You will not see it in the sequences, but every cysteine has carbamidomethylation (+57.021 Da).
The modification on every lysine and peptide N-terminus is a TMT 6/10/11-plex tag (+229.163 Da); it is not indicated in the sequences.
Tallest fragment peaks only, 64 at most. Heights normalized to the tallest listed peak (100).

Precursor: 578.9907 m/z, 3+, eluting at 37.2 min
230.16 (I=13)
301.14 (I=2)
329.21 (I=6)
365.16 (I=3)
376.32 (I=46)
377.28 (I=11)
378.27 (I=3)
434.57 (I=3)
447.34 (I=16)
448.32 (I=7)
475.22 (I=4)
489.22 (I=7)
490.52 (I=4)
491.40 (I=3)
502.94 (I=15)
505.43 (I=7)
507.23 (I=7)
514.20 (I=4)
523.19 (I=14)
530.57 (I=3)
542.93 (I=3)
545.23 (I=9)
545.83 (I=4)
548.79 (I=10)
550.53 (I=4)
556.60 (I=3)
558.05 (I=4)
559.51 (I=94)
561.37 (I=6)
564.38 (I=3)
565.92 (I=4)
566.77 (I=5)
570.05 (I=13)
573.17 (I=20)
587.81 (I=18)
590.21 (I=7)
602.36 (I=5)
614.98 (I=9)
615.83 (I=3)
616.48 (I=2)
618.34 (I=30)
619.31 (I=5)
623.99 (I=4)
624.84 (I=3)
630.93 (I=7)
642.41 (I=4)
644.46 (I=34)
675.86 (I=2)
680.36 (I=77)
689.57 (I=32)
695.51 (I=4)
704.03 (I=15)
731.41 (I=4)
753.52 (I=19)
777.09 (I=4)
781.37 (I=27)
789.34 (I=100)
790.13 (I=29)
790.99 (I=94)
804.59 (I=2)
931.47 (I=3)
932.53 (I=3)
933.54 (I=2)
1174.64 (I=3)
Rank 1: no reliable match
Measured neutral mass: 1733.950 Da

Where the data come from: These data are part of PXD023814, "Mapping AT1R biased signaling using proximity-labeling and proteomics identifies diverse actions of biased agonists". Origin (species): Homo sapiens. The sample: material: cells (streptavidin-enriched proximity-labeled proteins); genotype: doxycycline-inducible AT1R-APEX overexpression; extract: biotin-streptavidin enrichment; method: TMT multiplexed labeling, Orbitrap. Peptides were produced with trypsin as the protease. Note that fragmentation was by CID. Fragment tolerance: 0.5 m/z.